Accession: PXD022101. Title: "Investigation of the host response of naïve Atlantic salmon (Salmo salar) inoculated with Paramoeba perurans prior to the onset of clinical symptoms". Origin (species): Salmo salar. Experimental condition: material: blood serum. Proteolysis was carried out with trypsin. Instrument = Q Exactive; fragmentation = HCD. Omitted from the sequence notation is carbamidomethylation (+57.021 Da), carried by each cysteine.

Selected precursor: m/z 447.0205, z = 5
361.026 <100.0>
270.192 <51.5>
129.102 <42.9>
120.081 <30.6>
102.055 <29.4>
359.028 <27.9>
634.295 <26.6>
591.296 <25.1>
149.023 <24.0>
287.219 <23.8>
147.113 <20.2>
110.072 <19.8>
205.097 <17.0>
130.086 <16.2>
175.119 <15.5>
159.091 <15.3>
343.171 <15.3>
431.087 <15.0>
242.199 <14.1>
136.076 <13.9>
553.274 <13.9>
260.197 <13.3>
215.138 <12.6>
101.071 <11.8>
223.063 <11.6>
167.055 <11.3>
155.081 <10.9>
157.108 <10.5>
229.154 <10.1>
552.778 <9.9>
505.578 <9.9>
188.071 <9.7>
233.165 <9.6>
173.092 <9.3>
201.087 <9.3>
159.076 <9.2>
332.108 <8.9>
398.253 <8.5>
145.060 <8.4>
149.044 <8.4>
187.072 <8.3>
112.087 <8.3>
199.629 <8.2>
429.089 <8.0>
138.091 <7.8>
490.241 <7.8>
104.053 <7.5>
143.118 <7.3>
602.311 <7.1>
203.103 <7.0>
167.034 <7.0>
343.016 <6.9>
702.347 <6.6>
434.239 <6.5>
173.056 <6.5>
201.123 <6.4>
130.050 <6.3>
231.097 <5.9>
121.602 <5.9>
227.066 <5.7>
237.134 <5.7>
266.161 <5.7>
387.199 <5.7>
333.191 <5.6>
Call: RLQDGEEAEVHKEFETWK (very likely)
Modified residues: none | Chemical formula: C98H147N27O33 | Matched intensity: 36% | Cleavages seen: 8 of 17 | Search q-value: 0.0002 | Neutral mass: 2230.066 Da
Assignments: 101.07 = imm. Q, 102.06 = imm. E, 110.07 = imm. H, 112.09 = imm. R-NH3, 120.08 = imm. F, 129.10 = y1-H2O, 130.09 = y1-NH3, 147.11 = y1, 159.09 = imm. W, 199.63 = b3++, 242.20 = a2, 270.19 = b2, 333.19 = y2, 398.25 = b3, 434.24 = y3, 552.78 = y8++, 553.27 = b5-NH3, 602.31 = y9++, 702.35 = y11++